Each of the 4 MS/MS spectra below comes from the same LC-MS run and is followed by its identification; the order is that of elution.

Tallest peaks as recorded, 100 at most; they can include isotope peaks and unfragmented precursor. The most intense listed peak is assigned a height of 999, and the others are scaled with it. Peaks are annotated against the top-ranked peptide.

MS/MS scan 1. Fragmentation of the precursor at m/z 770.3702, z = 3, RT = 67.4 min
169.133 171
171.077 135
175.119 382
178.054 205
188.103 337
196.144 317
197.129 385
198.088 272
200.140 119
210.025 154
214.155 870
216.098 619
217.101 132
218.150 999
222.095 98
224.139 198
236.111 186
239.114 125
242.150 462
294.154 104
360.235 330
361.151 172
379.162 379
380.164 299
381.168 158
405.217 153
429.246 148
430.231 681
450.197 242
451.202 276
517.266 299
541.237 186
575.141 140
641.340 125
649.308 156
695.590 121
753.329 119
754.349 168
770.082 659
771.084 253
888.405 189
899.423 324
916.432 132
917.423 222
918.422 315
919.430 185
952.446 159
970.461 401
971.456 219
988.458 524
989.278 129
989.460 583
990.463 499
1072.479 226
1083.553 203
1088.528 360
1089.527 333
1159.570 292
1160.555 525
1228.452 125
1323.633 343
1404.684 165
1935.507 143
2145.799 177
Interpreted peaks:
y2: 218.150
y4: 430.231
y5: 517.266
y9: 899.423
y10: 970.461
y11: 1083.553
y14: 1404.684
b2: 242.150
b3: 405.217
y2-H2O: 200.140
y10-H2O: 952.446
b2-H2O: 224.139
b9-NH3: 1072.479
a2: 214.155
y10 13C: 971.456
Rank 1: QLYFDHTPSHLATSGHSPN[Deamidated]AK (90%)
PTMs: deamidation on N19; Precursor error: +0.7 ppm; Explained intensity: 30%; Taxon: Leishmania tarentolae; Observed mass: 2308.089 Da

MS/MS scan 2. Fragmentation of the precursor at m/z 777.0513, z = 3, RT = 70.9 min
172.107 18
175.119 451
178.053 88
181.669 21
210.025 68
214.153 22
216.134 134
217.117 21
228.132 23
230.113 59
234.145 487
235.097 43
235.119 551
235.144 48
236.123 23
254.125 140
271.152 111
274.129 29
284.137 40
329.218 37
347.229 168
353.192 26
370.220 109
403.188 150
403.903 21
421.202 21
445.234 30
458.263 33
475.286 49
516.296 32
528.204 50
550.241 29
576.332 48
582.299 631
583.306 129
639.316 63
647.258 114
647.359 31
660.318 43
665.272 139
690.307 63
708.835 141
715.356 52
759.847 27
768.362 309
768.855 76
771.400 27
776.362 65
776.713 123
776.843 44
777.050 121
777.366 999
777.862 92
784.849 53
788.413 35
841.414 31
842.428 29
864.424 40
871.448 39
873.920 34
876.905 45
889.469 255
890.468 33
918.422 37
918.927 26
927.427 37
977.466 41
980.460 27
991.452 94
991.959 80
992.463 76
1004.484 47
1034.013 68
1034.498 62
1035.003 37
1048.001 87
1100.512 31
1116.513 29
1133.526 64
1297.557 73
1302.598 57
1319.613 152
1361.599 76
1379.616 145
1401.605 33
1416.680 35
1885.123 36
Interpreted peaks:
y2: 234.145
y3: 347.229
y4: 475.286
y5: 576.332
y9²⁺: 516.296
y16²⁺: 873.920
b2: 271.152
b3: 370.220
b5: 582.299
b6: 639.316
b8: 864.424
b12: 1297.557
b14²⁺: 784.849
b16²⁺: 876.905
b17²⁺: 927.427
b18²⁺: 991.452
b19²⁺: 1048.001
y2-H2O: 216.134
y2-NH3: 217.117
y3-H2O: 329.218
y4-NH3: 458.263
b2-NH3: 254.125
b3-NH3: 353.192
b17-H2O²⁺: 918.422
prec³⁺: 776.713
b5 13C: 583.306
prec³⁺ 13C: 777.050
b17-H2O²⁺ 13C: 918.927
b18²⁺ 13C: 991.959
b18²⁺ 13C2: 992.463
Rank 1: NRVPDGPQAC[Carbamidomethyl]SDRDLATQLSK as its M+1 isotope (99%)
PTMs: carbamidomethylation on C10; Explained intensity: 37%; Taxon: Leishmania tarentolae; Observed mass: 2328.132 Da (M+1 peak)

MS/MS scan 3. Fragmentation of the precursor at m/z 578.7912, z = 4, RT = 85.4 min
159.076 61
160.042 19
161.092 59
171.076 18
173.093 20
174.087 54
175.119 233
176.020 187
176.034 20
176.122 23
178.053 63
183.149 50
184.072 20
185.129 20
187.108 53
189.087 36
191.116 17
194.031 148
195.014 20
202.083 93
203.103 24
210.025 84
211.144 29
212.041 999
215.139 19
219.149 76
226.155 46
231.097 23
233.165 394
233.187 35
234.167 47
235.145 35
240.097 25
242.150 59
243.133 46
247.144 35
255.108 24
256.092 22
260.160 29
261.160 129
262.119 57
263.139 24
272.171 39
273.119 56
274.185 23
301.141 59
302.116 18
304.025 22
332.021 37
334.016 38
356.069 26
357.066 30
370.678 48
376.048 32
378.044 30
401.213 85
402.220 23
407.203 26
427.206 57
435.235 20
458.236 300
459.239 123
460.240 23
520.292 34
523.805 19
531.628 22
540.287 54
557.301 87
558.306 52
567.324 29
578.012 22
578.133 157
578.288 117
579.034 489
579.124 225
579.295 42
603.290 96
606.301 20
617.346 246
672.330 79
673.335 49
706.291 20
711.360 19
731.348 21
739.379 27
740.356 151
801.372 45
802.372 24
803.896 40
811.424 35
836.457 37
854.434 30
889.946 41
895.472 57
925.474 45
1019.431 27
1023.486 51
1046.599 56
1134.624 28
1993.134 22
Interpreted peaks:
y1: 175.119
y3: 427.206
y4: 540.287
y6: 740.356
y9: 1023.486
y13²⁺: 739.379
y14²⁺: 803.896
y15²⁺: 854.434
y16²⁺: 889.946
y17²⁺: 925.474
b2: 261.160
y2-NH3: 273.119
a2: 233.165
y1 13C: 176.122
a2 13C: 234.167
Rank 1: LFNSAATEQGLRPADAELHDR as its M+1 isotope (98%)
PTMs: none; Explained intensity: 19%; Taxon: Leishmania tarentolae; Observed mass: 2311.136 Da (M+1 peak)

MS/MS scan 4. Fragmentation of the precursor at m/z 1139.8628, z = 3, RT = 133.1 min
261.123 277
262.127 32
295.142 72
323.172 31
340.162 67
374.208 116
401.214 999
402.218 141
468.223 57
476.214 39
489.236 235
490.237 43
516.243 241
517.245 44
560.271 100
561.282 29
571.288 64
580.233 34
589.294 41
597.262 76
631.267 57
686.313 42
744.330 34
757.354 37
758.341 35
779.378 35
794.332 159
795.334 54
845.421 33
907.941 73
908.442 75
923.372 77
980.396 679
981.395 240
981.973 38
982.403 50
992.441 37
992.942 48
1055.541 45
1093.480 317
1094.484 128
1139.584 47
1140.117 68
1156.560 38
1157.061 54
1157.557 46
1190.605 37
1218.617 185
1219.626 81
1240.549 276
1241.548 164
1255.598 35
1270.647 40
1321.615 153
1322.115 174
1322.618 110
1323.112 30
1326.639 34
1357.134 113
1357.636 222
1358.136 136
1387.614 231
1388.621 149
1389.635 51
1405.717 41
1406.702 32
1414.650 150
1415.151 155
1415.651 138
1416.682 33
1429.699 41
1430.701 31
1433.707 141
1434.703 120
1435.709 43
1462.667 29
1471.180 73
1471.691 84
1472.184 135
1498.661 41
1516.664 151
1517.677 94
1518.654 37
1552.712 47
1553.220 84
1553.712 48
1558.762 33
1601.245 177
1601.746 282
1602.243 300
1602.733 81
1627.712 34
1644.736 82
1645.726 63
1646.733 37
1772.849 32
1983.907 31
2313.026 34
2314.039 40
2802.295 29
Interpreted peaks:
y3: 401.214
y4: 516.243
y5: 631.267
y6: 794.332
y7: 923.372
y8: 980.396
y9: 1093.480
y10: 1240.549
y11: 1387.614
y12: 1516.664
y13: 1644.736
y16²⁺: 992.441
y21²⁺: 1321.615
y22²⁺: 1357.134
y23²⁺: 1414.650
y24²⁺: 1471.180
y25²⁺: 1552.712
y26²⁺: 1601.245
b4: 476.214
b5: 589.294
b11: 1270.647
b12: 1433.707
b15: 1772.849
y12-H2O: 1498.661
y13-NH3: 1627.712
y24-NH3²⁺: 1462.667
b3-H2O: 295.142
b5-H2O: 571.288
b6-H2O: 686.313
b7-H2O: 757.354
b7-NH3: 758.341
b12-NH3: 1416.682
a12: 1405.717
int(PY): 261.123
int(PNQ): 340.162
int(PYL): 374.208
int(PNQQ): 468.223
int(PYLD): 489.236
int(PYLDA): 560.271
int(PNQQE): 597.262
int(PNQQEF): 744.330
int(PY) 13C: 262.127
y3 13C: 402.218
int(PYLD) 13C: 490.237
y4 13C: 517.245
y6 13C: 795.334
y8 13C: 981.395
y8 13C2: 982.403
y16²⁺ 13C: 992.942
y9 13C: 1094.484
y10 13C: 1241.548
y21²⁺ 13C: 1322.115
y21²⁺ 13C2: 1322.618
y21²⁺ 13C3: 1323.112
y22²⁺ 13C: 1357.636
y22²⁺ 13C2: 1358.136
y11 13C: 1388.621
y11 13C2: 1389.635
y23²⁺ 13C: 1415.151
y23²⁺ 13C2: 1415.651
b12 13C: 1434.703
b12 13C2: 1435.709
y24²⁺ 13C: 1471.691
y24²⁺ 13C2: 1472.184
y12 13C: 1517.677
y25²⁺ 13C: 1553.220
y25²⁺ 13C2: 1553.712
y26²⁺ 13C: 1601.746
y26²⁺ 13C2: 1602.243
y26²⁺ 13C3: 1602.733
y13 13C: 1645.726
y13 13C2: 1646.733
Rank 1: NTPYLDAPLREYPNQQEFFLGEYDDPER as its M+1 isotope (99%)
PTMs: none; Explained intensity: 87%; Taxon: Leishmania tarentolae; Observed mass: 3416.567 Da (M+1 peak)

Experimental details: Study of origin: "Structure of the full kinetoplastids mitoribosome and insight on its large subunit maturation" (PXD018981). Species in the dataset: Leishmania tarentolae and Trypanosoma cruzi cruzi. Proteins were digested with trypsin. Setup: Q Exactive, HCD.